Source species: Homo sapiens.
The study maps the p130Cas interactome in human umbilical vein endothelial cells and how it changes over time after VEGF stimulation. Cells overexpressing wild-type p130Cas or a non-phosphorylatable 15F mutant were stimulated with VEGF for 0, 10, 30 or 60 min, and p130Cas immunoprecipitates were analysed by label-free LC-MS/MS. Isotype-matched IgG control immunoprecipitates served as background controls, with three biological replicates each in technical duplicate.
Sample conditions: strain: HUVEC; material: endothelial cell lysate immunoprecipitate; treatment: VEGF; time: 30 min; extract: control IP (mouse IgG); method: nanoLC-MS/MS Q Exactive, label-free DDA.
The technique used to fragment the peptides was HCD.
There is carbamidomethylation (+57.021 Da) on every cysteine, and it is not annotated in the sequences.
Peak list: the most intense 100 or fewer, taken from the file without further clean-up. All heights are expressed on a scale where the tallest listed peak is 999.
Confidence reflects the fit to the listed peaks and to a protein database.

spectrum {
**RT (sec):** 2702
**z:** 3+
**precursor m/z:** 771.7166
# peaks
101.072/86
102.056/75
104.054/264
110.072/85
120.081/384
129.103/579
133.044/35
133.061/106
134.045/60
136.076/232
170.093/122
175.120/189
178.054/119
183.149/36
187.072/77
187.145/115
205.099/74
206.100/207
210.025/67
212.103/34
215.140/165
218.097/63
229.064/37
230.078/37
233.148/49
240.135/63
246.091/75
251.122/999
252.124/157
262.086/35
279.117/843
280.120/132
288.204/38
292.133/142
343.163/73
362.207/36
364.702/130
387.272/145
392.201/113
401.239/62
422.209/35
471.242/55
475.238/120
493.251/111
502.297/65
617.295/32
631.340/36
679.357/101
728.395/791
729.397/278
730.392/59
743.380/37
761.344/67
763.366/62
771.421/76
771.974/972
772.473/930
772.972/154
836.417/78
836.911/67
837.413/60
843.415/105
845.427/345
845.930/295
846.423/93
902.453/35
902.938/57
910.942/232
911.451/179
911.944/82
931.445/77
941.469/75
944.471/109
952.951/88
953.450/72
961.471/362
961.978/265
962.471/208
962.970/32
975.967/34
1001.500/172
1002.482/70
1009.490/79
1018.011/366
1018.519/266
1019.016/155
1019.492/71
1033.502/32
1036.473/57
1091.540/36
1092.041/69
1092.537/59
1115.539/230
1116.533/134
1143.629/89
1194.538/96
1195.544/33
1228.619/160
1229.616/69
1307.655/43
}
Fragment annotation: y_1 at 175.120 | y_2 at 288.204 | y_3 at 387.272 | y_4 at 502.297 | y_5 at 631.340 | y_6 at 728.395 | y_6^2 at 364.702 | y_7 at 843.415 | y_7^2 at 422.209 | y_8 at 944.471 | y_9 at 1001.500 | y_10 at 1115.539 | y_11 at 1228.619 | y_13^2 at 743.380 | y_15^2 at 845.427 | y_16^2 at 910.942 | y_17^2 at 961.471 | y_18^2 at 1018.011 | y_19^2 at 1091.540 | b_2 at 279.117 | b_3 at 392.201 | b_4 at 493.251 | y_15-18^2 at 836.417 | y_17-17^2 at 952.951 | y_18-17^2 at 1009.490 | b_4-18 at 475.238 | a_2 at 251.122 | int GE at 187.072 | int LT-28 at 187.145 | int FG at 205.099 | int LT at 215.140 | int FLT at 362.207 | immonium E at 102.056 | immonium M at 104.054 | immonium F at 120.081 | a_2 M+1 at 252.124 | b_2 M+1 at 280.120 | y_6 M+1 at 729.397 | y_15^2 M+1 at 845.930 | y_16^2 M+1 at 911.451 | y_17-17^2 M+1 at 953.450 | y_17^2 M+1 at 961.978 | y_17^2 M+2 at 962.471 | y_17^2 M+3 at 962.970 | y_18^2 M+1 at 1018.519 | y_18^2 M+2 at 1019.016 | y_19^2 M+1 at 1092.041 | y_19^2 M+2 at 1092.537 | y_10 M+1 at 1116.533 | y_11 M+1 at 1229.616
Rank 1: MFLTMFGEKLNGTDPEDVIR
Confidence in the match: 0.99
Modified residues: none
Matched intensity: 62%
Bonds covered: 17 of 19
Observed mass: 2312.128 Da
Order not shown by the fragments: F6-G7, E8-K9